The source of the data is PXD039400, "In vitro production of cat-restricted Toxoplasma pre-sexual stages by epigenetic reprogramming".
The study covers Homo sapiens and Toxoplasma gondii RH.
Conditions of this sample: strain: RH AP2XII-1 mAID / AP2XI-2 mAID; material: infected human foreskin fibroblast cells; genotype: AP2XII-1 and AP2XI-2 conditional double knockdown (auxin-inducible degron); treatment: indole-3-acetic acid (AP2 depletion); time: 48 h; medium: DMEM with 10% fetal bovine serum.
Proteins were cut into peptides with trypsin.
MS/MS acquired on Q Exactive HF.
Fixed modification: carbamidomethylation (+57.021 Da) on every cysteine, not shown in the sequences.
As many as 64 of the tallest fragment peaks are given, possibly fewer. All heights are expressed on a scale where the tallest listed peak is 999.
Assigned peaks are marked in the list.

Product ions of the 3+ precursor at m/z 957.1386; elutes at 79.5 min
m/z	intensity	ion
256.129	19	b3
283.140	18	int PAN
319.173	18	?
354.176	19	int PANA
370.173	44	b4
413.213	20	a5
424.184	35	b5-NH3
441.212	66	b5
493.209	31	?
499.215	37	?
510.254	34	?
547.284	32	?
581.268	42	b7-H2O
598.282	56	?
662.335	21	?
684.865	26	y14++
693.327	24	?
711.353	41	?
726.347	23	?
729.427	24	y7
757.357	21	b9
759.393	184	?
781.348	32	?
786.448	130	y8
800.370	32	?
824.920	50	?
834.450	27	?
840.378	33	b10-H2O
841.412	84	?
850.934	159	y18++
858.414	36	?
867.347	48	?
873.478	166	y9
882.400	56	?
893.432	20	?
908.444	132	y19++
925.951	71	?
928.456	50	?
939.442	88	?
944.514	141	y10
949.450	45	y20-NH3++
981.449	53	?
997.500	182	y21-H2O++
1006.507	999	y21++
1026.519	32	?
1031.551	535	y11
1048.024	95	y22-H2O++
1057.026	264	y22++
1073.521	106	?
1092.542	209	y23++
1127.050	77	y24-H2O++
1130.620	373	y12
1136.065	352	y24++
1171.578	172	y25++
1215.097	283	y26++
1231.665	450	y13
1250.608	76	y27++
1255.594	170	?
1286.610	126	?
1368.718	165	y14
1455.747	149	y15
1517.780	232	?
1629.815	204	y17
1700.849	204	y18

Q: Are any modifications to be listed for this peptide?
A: No modifications to list.

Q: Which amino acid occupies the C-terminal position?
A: It is arginine (R).

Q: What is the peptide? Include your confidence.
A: SPANASASATPVDASSSHTVSASGPSSLLGR
How sure: very high, 99%

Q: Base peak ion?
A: That's y21++ at m/z 1006.507, in other words the last 21 residues (PVDASSSHTVSASGPSSLLGR), charge 2+.

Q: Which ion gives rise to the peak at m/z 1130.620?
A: The peak at m/z 1130.620 is y12: the last 12 residues (VSASGPSSLLGR), charge 1+.

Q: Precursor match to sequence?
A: The calculated m/z equals 957.1356; accordingly, the error equals +3.1 ppm.